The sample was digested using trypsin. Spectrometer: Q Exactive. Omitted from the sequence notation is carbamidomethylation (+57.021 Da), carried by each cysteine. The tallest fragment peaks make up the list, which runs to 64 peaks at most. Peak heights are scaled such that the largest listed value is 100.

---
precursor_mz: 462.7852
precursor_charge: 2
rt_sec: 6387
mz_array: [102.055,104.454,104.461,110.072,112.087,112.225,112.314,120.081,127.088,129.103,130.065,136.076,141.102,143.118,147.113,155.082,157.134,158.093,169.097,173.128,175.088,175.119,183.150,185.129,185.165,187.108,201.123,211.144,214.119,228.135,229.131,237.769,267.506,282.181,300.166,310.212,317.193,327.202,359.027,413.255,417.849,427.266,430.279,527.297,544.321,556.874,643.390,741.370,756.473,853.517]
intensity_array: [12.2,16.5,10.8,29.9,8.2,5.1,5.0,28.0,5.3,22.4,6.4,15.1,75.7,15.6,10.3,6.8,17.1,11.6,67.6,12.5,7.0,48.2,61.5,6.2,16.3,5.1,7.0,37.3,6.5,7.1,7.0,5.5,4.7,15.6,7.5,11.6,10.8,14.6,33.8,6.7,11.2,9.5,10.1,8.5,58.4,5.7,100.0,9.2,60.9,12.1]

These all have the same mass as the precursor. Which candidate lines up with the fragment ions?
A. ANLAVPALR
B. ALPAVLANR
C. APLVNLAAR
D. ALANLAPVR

C

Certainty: firm
Peak identities: immonium R-NH3 112.09, a2+ 141.10, int(LA-CO) 157.13, y1-NH3+ 158.09, b2+ 169.10, y1+ 175.12, int(PL-CO) 183.15, int(LA) 185.13, int(PL) 211.14, int(VN) 214.12, int(NL) 228.14, y2-NH3+ 229.13, b3+ 282.18, y3-NH3+ 300.17, int(PLV) 310.21, y3+ 317.19, int(LVN) 327.20, y4-NH3+ 413.26, y8++ 427.27, y4+ 430.28, y5-NH3+ 527.30, y5+ 544.32, y6+ 643.39, y7+ 756.47